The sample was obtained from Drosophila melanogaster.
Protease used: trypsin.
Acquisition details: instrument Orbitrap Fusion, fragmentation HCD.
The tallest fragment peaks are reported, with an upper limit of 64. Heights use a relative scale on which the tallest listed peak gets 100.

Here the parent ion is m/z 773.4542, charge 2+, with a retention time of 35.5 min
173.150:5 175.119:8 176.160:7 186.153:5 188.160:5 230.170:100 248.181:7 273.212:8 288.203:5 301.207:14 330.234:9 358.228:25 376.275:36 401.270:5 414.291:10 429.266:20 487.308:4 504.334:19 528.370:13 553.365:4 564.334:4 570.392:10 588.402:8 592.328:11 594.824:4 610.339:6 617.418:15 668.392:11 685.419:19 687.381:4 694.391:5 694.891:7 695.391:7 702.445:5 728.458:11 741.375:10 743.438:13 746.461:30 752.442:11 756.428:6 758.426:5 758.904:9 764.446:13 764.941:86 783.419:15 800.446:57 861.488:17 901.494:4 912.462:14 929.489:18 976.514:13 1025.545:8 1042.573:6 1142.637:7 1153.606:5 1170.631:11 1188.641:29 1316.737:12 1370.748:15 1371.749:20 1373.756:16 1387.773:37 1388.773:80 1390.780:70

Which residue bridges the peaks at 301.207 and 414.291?
The peaks are 113.084 apart, matching leucine or isoleucine (L/I) with residue mass 113.084.

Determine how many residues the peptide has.
The peptide is 9 residues long.

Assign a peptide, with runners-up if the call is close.
[TMT6plex]-ALRDDEIQK[TMT6plex] [99%]

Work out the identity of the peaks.
intact tag: 230.17
a1: 273.21
b1: 301.21
y1: 376.28
b2: 414.29
y2-17: 487.31
y2: 504.33
b3-17: 553.37
b3: 570.39
y3: 617.42
b4-17: 668.39
b4: 685.42
y4: 746.46
precursor-18^2: 764.45
precursor-17^2: 764.94
b5-17: 783.42
b5: 800.45
y5: 861.49
a6: 901.49
b6-17: 912.46
b6: 929.49
y6: 976.51
b7-17: 1025.55
b7: 1042.57
a8: 1142.64
b8-17: 1153.61
b8: 1170.63

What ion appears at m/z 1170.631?
The peak at m/z 1170.631 belongs to b8, i.e. the first 8 residues (ALRDDEIQ), charge 1+.

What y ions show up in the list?
y1, y2, y3, y4, y5 and y6.

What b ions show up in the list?
b1, b2, b3, b4, b5, b6, b7 and b8.

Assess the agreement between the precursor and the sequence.
+0.7 ppm, based on a calculated m/z of 773.4537.